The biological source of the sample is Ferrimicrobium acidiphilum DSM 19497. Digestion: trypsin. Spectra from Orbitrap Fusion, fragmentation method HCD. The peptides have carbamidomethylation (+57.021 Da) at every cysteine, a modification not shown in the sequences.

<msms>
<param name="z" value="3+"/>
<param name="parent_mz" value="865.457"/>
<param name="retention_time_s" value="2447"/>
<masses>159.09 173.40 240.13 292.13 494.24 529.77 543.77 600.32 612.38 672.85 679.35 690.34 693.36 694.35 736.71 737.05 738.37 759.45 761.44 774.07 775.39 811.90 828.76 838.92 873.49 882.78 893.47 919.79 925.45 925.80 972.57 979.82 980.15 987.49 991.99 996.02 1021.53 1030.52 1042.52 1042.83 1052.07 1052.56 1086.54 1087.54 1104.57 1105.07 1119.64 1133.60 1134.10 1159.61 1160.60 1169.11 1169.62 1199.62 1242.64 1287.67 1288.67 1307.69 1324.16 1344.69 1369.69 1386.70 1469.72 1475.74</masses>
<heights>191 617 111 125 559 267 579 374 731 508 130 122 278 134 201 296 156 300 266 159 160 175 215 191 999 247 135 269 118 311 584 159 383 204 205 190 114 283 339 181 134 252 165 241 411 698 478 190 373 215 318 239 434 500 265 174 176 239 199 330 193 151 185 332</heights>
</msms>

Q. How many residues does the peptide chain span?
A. 23 residues in total.

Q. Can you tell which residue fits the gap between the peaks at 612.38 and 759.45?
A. The separation is 147.07, consistent with phenylalanine (F) at residue mass 147.07.

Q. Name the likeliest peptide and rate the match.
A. ASVAYLRPETAQGMFVNFPLVQR
Match confidence: 99%

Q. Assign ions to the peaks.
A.
240.13: b3-H2O
612.38: y5
672.85: b13++
738.37: b14++
759.45: y6
761.44: b7
811.90: b15++
873.49: y7
972.57: y8
991.99: b18++
1052.07: y18++
1119.64: y9
1133.60: y19++
1134.10: y19++ M+1
1159.61: b11
1160.60: y20-NH3++
1169.11: y20++
1169.62: y20++ M+1
1287.67: b12
1288.67: b12 M+1
1307.69: y11
1344.69: b13
1475.74: b14